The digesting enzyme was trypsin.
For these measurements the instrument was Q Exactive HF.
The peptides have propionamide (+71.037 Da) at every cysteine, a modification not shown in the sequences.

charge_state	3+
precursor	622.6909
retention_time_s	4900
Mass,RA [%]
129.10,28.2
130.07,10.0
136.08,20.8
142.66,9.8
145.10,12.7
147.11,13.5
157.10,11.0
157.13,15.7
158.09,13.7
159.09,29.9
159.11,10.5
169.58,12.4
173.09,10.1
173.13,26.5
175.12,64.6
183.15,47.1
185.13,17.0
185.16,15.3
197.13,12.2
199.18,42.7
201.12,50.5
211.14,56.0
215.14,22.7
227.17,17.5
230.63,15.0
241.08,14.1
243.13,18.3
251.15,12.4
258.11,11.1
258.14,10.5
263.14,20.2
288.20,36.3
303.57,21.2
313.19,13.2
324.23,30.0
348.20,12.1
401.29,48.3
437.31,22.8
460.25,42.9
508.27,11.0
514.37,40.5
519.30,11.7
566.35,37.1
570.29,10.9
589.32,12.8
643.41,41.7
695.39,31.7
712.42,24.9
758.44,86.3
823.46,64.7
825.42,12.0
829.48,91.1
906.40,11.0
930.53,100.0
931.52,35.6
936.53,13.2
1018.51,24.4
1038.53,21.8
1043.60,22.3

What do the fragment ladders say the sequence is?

Converting the precursor at m/z 622.6909 (3+) to neutral mass gives 1865.051 Da.

The y ladder begins at 19.018 (water plus a proton) and is read from the C-terminus:
y1 175.12: +156.10 = R
y2 288.20: +113.08 = L/I
y3 401.29: +113.09 = L/I
y4 514.37: +113.08 = L/I
y5 643.41: +129.04 = E
y6 758.44: +115.03 = D
y7 829.48: +71.04 = A
y8 930.53: +101.05 = T
y9 1043.60: +113.07 = L/I
MH+ minus the last y ion: 822.46 = unidentified residues

Beginning at a proton (1.007), read the b ions from the N-terminus:
b2 211.14: +210.13 = maybe L/I + P; order not shown
b3 324.23: +113.09 = L/I
b4 437.31: +113.08 = L/I
b5 566.35: +129.04 = E
b6 695.39: +129.04 = E
b7 823.46: +128.07 = Q
b8 936.53: +113.07 = L/I

From these steps alone: <gap 210.13>LLEEQLTADELLLR. Read L as L or I.

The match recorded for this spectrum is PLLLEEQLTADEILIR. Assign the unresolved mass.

- PL: calculated 210.137, observed 210.13
Total: 1865.051 Da calculated, 1865.051 Da from the precursor.

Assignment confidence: confident, 99%
Explained peaks: 145.10 (internal TA-CO) | 158.09 (y1-NH3) | 173.09 (internal TA) | 175.12 (y1) | 183.15 (a2) | 199.18 (internal LL-CO) | 211.14 (b2) | 215.14 (internal LT) | 227.17 (internal LL) | 243.13 (internal LE) | 288.20 (y2) | 324.23 (b3) | 401.29 (y3) | 437.31 (b4) | 514.37 (y4) | 566.35 (b5) | 643.41 (y5) | 695.39 (b6) | 758.44 (y6) | 823.46 (b7) | 829.48 (y7) | 930.53 (y8) | 936.53 (b8) | 1043.60 (y9)